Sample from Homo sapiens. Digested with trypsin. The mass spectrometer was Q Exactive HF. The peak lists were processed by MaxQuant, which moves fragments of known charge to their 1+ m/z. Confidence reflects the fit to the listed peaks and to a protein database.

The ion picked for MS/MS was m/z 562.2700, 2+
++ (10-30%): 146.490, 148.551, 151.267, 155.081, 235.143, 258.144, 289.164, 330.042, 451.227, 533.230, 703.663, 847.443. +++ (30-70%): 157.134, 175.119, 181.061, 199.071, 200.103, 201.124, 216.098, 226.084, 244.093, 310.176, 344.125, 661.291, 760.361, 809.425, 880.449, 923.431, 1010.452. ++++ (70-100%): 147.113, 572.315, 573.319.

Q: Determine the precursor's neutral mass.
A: 1122.525 Da, the result of (m/z minus 1.00728) times 2.

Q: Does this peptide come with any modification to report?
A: No modification to report.

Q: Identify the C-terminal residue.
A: R = arginine.

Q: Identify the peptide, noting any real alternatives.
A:
* ISYVQDENR, 99%

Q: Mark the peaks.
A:
175.12 → y1
760.36 → y6
1010.45 → y8
923.43 → y7
661.29 → y5
201.12 → b2
533.23 → y4
289.16 → y2

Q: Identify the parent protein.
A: Inner centromere protein (INCENP, Q9NQS7), residues 71 to 79.

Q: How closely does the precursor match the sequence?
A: Calculation gives m/z 562.2726, hence an error of -4.5 ppm.

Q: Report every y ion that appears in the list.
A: y1, y2, y4, y5, y6, y7 and y8.